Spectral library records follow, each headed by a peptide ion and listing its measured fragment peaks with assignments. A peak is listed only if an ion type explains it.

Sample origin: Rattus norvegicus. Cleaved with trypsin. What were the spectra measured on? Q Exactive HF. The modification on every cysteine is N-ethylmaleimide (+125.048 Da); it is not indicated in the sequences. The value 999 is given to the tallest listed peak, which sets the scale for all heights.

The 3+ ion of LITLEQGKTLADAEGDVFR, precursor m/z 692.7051
175.119 ... 180 = y_1
186.124 ... 119 = internal GK
187.071 ... 46 = internal AD
187.144 ... 340 = internal IT-CO
197.129 ... 98 = internal IT-H2O
199.180 ... 999 = a_2
215.139 ... 300 = internal IT
227.175 ... 342 = b_2
240.097 ... 65 = internal EQ-H2O
243.133 ... 82 = internal LE
258.108 ... 73 = internal EQ
310.212 ... 151 = b_3-H2O
322.187 ... 109 = y_2
328.223 ... 152 = b_3
344.181 ... 90 = internal TLE
421.255 ... 265 = y_3
536.279 ... 51 = y_4
593.304 ... 394 = y_5
661.336 ... 53 = y_12++
704.344 ... 87 = y_6-H2O
722.345 ... 320 = y_6
744.879 ... 76 = y_14-H2O++
745.373 ... 128 = y_14-NH3++
753.878 ... 64 = y_14++
754.375 ... 65 = y_14++ isotope
793.381 ... 411 = y_7
809.400 ... 132 = y_15-H2O++
818.397 ... 93 = y_15++
874.937 ... 79 = y_16++
908.410 ... 413 = y_8
916.457 ... 53 = y_17-H2O++
916.963 ... 124 = y_17-NH3++
925.469 ... 348 = y_17++
979.445 ... 460 = y_9
984.574 ... 71 = b_9
1092.528 ... 230 = y_10
1193.579 ... 387 = y_11
1321.663 ... 47 = y_12
1378.696 ... 129 = y_13
Reliability: 0.99

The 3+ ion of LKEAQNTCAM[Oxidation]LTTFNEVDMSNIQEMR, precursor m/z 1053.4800
242.184 ... 70 = b_2
244.092 ... 114 = internal NE
262.118 ... 77 = internal FN
306.159 ... 165 = y_2
343.160 ... 68 = internal NEV
391.161 ... 82 = internal FNE
435.200 ... 144 = y_3
492.203 ... 51 = internal TFNE
563.260 ... 299 = y_4
570.320 ... 78 = b_5
607.763 ... 60 = b_10-NH3++
616.271 ... 63 = b_10++
676.344 ... 133 = y_5
684.362 ... 63 = b_6
723.339 ... 54 = b_12++
764.859 ... 51 = b_13-H2O++
765.356 ... 99 = b_13-NH3++
785.408 ... 57 = b_7
790.385 ... 189 = y_6
877.415 ... 521 = y_7
960.422 ... 60 = b_16-NH3++
960.931 ... 130 = b_16-NH3++ isotope
961.431 ... 179 = b_16-NH3++ 2nd isotope
968.932 ... 72 = b_16++
1008.460 ... 491 = y_8
1084.504 ... 102 = b_9
1105.462 ... 52 = y_9-H2O
1106.460 ... 103 = y_9-NH3
1123.484 ... 999 = y_9
1204.526 ... 49 = y_10-H2O
1205.543 ... 53 = y_10-NH3
1222.551 ... 557 = y_10
1231.544 ... 116 = b_10
1333.576 ... 113 = y_11-H2O
1344.617 ... 105 = b_11
1351.597 ... 248 = y_11
1353.590 ... 84 = b_23-H2O++
1445.655 ... 65 = b_12
1446.666 ... 103 = b_12 isotope
1448.617 ... 102 = y_12-NH3
1465.636 ... 425 = y_12
1528.684 ... 57 = b_13-H2O
1595.673 ... 93 = y_13-NH3
1612.720 ... 170 = y_13
1713.757 ... 141 = y_14
1814.792 ... 49 = y_15
Reliability: 0.99

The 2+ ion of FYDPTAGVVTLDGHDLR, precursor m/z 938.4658
136.075 ... 373 = immonium Y
171.113 ... 186 = internal PT-CO
175.119 ... 242 = y_1
181.097 ... 146 = internal PT-H2O
199.107 ... 166 = internal PT
283.143 ... 472 = a_2
288.202 ... 687 = y_2
311.139 ... 127 = b_2
327.164 ... 132 = internal PTAG
426.165 ... 208 = b_3
426.234 ... 245 = internal PTAGV
597.309 ... 739 = y_5
712.340 ... 282 = y_6
725.884 ... 386 = y_14++
752.329 ... 105 = b_7
825.415 ... 249 = y_7
926.466 ... 801 = y_8
1025.535 ... 999 = y_9
1124.602 ... 226 = y_10
1181.625 ... 937 = y_11
1252.664 ... 397 = y_12
1450.764 ... 436 = y_14
1565.781 ... 107 = y_15
Reliability: 0.99